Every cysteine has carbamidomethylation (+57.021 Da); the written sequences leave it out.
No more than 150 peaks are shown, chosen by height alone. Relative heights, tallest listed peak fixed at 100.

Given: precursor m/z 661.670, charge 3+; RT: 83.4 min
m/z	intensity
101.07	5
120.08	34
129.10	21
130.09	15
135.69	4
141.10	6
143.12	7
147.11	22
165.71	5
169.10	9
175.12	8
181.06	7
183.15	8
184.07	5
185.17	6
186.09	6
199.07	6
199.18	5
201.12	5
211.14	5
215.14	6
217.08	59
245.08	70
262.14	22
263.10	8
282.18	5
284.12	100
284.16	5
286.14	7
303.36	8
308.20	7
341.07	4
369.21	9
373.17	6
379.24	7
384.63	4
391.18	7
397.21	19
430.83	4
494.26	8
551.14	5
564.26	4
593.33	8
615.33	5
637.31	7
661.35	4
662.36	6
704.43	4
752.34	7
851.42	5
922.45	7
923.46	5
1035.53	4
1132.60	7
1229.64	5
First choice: DELPADLPPLAVDFVEDK (99%)
Explained intensity: 79%; Cleavages seen: 11 of 17; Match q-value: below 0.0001; From protein: Albumin (ALB, P49064); Protein positions: 320-337
Ions assigned: 120.08 [imm. F]; 129.10 [y1-H2O]; 130.09 [y1-NH3]; 141.10 [int. PA-CO]; 147.11 [y1]; 169.10 [int. PA]; 183.15 [int. LP-CO]; 211.14 [int. LP]; 217.08 [a2]; 245.08 [b2]; 262.14 [y2]; 263.10 [int. DF]; 282.18 [int. LPA]; 284.12 [int. PAD]; 286.14 [int. AVD]; 308.20 [int. LPP]; 373.17 [y3-H2O]; 379.24 [int. PPLA]; 391.18 [y3]; 397.21 [int. LPAD]; 494.26 [int. PADLP]; 593.33 [int. PPLAVD]; 615.33 [y11++]; 637.31 [y5]; 752.34 [y6]; 851.42 [b8]; 922.45 [y8]; 1035.53 [y9]; 1132.60 [b11]; 1229.64 [y11]

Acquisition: organism=Felis catus. Resource study building a PeptideAtlas of the domestic cat proteome from immortalized feline cell lines, several tissues and serum using DDA proteomics. Tissues come from a single healthy cat, acquired as technical replicate runs; the aim is identification coverage, not comparison between groups. Tissue homogenized in 8 M urea, reduced (TCEP), alkylated (iodoacetamide), trypsin digested, C18 cleaned; nanoLC DDA on Q Exactive HF, mostly 4 h gradients, three replicate runs per tissue. Conditions of this sample: material: brain tissue; health: healthy. The peptides result from digestion with trypsin. Mass spectrometer Q Exactive HF, fragmentation HCD.